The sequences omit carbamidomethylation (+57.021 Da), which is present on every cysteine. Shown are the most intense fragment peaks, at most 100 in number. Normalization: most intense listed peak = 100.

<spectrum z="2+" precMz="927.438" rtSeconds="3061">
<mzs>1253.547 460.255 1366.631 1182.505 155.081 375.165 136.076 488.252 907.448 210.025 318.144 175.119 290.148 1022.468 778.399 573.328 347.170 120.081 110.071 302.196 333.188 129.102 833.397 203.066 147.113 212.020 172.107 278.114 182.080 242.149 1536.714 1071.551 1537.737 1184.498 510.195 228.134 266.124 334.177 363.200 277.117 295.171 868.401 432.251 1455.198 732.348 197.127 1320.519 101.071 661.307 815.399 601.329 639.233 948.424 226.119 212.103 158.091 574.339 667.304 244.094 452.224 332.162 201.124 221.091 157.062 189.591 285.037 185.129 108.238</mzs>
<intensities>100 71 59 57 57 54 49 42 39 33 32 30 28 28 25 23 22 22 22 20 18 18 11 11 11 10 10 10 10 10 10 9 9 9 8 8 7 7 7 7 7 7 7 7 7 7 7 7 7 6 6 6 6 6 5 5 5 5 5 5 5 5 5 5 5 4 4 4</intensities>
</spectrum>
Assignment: PGYGLLACDESTGTVGTR
Assignment confidence: 99%
Chemical formula: C77H124N22O29S
Theoretical neutral mass: 1852.8625 Da
Intensity explained: 66%
Cleavages seen: 12 of 17
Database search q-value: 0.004
From protein: fructose-bisphosphate aldolase (PTTT1_LOCUS32960, A0A8J9X6Q1)
Location: 63-80
Stretches of unproven order: P1-G2, S11-T14, G16-T17
What each peak is: immonium Y (136.076); b2 (155.081); y1-17 (158.091); y1 (175.119); internal LA (185.129); internal TV (201.124); internal GY (221.091); internal GYG (278.114); a3 (290.148); b3 (318.144); y3 (333.188); internal YGL (334.177); a4 (347.170); b4 (375.165); y4 (432.251); a5 (460.255); b5 (488.252); b6 (601.329); y8 (778.399); y9 (907.448); y10 (1022.468); y11 (1182.505); y12 (1253.547); y13 (1366.631); y15 (1536.714)

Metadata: Organism of origin: Phaeodactylum tricornutum. Recorded for this sample: strain: Pt1 CCMP2561; material: cells; time: 7 days. Protease used: trypsin. Instrument and fragmentation method: Q Exactive HF, HCD.